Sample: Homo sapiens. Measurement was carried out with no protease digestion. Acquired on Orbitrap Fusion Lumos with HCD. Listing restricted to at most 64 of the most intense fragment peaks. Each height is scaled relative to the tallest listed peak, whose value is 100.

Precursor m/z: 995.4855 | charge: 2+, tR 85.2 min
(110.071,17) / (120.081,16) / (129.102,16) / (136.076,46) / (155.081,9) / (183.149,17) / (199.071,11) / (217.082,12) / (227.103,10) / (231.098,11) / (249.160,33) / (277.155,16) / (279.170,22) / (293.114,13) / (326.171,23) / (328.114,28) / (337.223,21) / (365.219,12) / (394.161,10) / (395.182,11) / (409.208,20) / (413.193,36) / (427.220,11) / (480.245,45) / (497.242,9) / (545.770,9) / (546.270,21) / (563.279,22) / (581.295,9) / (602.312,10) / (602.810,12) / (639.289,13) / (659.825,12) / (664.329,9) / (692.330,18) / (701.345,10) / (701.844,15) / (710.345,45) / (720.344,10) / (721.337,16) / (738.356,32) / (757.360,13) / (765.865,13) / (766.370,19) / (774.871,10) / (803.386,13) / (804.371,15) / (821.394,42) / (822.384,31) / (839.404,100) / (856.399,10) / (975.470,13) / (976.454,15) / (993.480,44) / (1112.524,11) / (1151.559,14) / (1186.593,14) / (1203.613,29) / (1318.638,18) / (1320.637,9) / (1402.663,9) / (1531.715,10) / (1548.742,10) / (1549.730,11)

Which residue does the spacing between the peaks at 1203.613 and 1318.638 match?
With a residue mass of 115.027, aspartate (D) matches the gap of 115.025.

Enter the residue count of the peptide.
17 amino acid residues.

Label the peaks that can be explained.
279.17 -> y2; 1151.56 -> y10; 413.19 -> b3; 639.29 -> b5; 738.36 -> b6; 839.40 -> b7; 993.48 -> b9; 497.24 -> b9²⁺; 545.77 -> b10²⁺; 1203.61 -> b11; 602.31 -> b11²⁺; 1318.64 -> b12; 659.83 -> b12²⁺; 710.35 -> b13²⁺; 1548.74 -> b14; 774.87 -> b14²⁺; 856.40 -> b15²⁺; 395.18 -> b3-H2O; 720.34 -> b6-H2O; 721.34 -> b6-NH3; 821.39 -> b7-H2O; 822.38 -> b7-NH3; 975.47 -> b9-H2O; 976.45 -> b9-NH3; 1186.59 -> b11-NH3; 1402.66 -> b13-NH3; 701.35 -> b13-H2O²⁺; 1531.72 -> b14-NH3; 765.87 -> b14-H2O²⁺; 155.08 -> PG internal; 199.07 -> DT-H2O internal; 217.08 -> DT internal; 227.10 -> PE internal; 231.10 -> TE internal; 249.16 -> YL-CO internal; 277.16 -> YL internal; 293.11 -> EY internal; 326.17 -> PEV internal; 365.22 -> PGPI internal; 394.16 -> TEY internal; 427.22 -> PEVT internal; 480.25 -> PGPID internal; 581.30 -> PEVTPG internal; 110.07 -> imm. H; 120.08 -> imm. F; 136.08 -> imm. Y; 602.81 -> b11²⁺+i; 701.84 -> b13-H2O²⁺+i; 766.37 -> b14-H2O²⁺+i

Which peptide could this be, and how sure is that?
{"QFHPEVTPGPIDTEYLF": "99%"}

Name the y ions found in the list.
y2 and y10.

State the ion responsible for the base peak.
Identity of m/z 839.404: b7 - the first 7 residues (QFHPEVT), charge 1+.

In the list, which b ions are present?
b3, b5, b6, b7, b9, b10, b11, b12, b13, b14 and b15.

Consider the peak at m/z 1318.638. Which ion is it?
The m/z 1318.638 peak is b12, meaning the first 12 residues (QFHPEVTPGPID), charge 1+.